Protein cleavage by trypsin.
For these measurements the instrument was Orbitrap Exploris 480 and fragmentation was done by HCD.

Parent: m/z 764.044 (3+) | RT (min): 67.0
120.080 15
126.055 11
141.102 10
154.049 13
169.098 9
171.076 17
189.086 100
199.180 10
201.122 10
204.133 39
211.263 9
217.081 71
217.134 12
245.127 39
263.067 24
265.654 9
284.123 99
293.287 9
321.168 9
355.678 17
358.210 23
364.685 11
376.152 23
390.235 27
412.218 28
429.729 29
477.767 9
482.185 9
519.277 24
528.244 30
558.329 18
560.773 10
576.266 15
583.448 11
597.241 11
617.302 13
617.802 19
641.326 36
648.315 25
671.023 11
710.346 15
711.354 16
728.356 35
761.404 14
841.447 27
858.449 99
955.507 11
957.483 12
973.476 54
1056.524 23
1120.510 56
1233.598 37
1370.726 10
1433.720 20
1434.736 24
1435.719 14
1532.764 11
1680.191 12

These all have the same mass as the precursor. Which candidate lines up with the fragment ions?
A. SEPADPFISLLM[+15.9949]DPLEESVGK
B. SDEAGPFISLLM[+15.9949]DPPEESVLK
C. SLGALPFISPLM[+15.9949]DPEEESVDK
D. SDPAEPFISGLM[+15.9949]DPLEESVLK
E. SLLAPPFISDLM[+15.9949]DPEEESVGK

Best fit: A
How many b and y ions match? 14 for A, 0 for B, 1 for C, 2 for D and 5 for E.

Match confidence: very high
Fragment annotation:
- a2, 189.086
- internal-PAD, 284.123
- y8, 858.449
- b2, 217.081
- y10, 1120.510
- y9, 973.476
- internal-PF, 245.127
- y2, 204.133
- y11, 1233.598
- internal-PADPFI, 641.326
- internal-PADPF, 528.244
- y8(2+), 429.729
- y4, 390.235
- y6, 648.315
- internal-M[+15.9949]D, 263.067
- y5, 519.277
- internal-LM[+15.9949]D, 376.152
- internal-PFI, 358.210
- y13, 1433.720
- y11(2+)+i, 617.802
- internal-PFISL, 558.329
- imm(F), 120.080
- y7, 761.404
- y11(2+), 617.302
- internal-PF-CO, 217.134
- b6, 597.241
- internal-IS, 201.122
- internal-PA-CO, 141.102
- internal-PA, 169.098
- b5-H2O, 482.185